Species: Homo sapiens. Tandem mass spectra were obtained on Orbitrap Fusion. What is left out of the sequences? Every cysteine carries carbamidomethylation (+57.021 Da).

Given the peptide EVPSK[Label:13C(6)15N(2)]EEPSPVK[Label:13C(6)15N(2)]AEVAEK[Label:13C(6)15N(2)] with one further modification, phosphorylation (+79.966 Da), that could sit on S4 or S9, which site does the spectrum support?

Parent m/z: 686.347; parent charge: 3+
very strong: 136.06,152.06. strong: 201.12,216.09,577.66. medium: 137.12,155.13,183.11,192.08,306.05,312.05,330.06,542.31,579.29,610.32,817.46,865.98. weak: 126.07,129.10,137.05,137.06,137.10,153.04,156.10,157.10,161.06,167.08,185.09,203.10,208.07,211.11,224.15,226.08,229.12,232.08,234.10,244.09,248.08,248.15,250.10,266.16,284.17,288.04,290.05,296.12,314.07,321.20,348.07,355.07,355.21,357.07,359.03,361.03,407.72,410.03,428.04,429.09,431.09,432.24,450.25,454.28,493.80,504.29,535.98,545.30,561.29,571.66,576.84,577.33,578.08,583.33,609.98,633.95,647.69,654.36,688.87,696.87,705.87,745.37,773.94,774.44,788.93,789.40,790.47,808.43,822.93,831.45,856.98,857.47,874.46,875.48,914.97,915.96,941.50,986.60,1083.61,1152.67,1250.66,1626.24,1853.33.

The site is S9, and the peptide is written EVPSK[Label:13C(6)15N(2)]EEPS[Phospho]PVK[Label:13C(6)15N(2)]AEVAEK[Label:13C(6)15N(2)]. Agreement with y14(2+) at 822.93 and y11 at 1250.66 is found for S9 but not for S4.

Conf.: firm, 99%
Fragment matches: 137.12 is y1-H2O, 155.13 is y1, 201.12 is a2, 211.11 is b2-H2O, 229.12 is b2, 266.16 is y2-H2O, 284.17 is y2, 355.21 is y3, 454.28 is y4, 493.80 is y9(2+), 576.84 is y11-H3PO4(2+), 577.33 is y11-H3PO4(2+) isotope, 583.33 is y5, 610.32 is y16(3+), 654.36 is y6, 688.87 is b13-H3PO4(2+), 705.87 is y13-H3PO4(2+), 773.94 is y14-H3PO4(2+), 774.44 is y14-H3PO4(2+) isotope, 789.40 is b7-H2O, 790.47 is y7, 817.46 is y15-H3PO4(2+), 822.93 is y14(2+), 865.98 is y16-H3PO4(2+), 914.97 is y16(2+), 986.60 is y9, 1152.67 is y11-H3PO4, 1250.66 is y11